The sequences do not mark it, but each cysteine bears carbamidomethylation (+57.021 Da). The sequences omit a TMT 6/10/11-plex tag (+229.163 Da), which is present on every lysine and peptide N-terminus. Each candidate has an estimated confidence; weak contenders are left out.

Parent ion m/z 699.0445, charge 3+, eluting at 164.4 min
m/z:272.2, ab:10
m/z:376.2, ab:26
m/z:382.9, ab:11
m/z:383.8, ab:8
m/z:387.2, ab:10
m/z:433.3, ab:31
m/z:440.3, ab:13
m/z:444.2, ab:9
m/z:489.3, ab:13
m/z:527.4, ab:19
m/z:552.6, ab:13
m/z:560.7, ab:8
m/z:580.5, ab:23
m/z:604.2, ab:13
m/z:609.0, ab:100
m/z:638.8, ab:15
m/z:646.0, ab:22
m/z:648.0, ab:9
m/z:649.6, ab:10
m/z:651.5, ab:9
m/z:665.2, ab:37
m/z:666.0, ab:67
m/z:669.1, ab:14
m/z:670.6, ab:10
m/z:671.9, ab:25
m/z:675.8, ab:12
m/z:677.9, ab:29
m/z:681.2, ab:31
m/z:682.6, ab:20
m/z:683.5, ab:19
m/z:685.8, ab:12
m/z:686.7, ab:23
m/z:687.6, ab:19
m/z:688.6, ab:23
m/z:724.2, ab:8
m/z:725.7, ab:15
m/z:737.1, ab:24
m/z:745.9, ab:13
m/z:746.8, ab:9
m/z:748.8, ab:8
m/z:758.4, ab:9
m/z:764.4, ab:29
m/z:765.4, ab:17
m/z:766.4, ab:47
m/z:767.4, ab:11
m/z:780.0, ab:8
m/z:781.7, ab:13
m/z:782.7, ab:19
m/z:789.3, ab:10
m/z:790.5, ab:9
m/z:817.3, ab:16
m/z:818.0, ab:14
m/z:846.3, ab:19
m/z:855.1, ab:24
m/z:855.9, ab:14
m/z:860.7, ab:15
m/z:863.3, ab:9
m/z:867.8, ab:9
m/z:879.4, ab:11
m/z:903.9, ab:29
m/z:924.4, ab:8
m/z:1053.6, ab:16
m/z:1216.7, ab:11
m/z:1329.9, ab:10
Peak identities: 376.2 [y1 +K], 433.3 [y2 +G], 580.5 [y3 +M(ox)], 766.4 [y5 +GE], 879.4 [y6 +I], 440.3 [y6++], 924.4 [b6], 1053.6 [b7 +E], 527.4 [b7++], 1216.7 [b8 +Y], 609.0 [b8++], 1329.9 [b9 +I], 665.2 [b9++], 758.4 [b11++ +GE], 860.7 [b13++ +M(ox)G], 489.3 [a3], 767.4 [y5 isotope]
Likeliest peptide: SLSFLFEYIGEM(ox)GK
Reliability: 99%
Mods: oxidation on M12
Chemical formula: C92[13C]8H153N17[15N]2O27S
Backbone bonds with an ion: 7 of 13
Source protein: Splicing factor 3B subunit 1 (SF3B1, O75533)
Residues: 1150-1163
Precursor neutral mass: 2094.112 Da
Stretches of unproven order: S1-F6, G10-E11

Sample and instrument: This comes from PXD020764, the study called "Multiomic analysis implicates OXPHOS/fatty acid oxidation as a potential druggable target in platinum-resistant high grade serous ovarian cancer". Species sampled: Homo sapiens. Sample conditions: material: cells; health: high grade serous ovarian cancer; extract: acetyl-lysine peptide enrichment (acetylome); multiplexed conditions: cell line pairs (platinum-sensitive and resistant), carboplatin 8 h, 24 h or vehicle, plus bridge channel. Proteolysis was carried out with trypsin. MS2 spectra: CID, acquired on Orbitrap Fusion. Expect fragment mass errors of up to 0.5 m/z.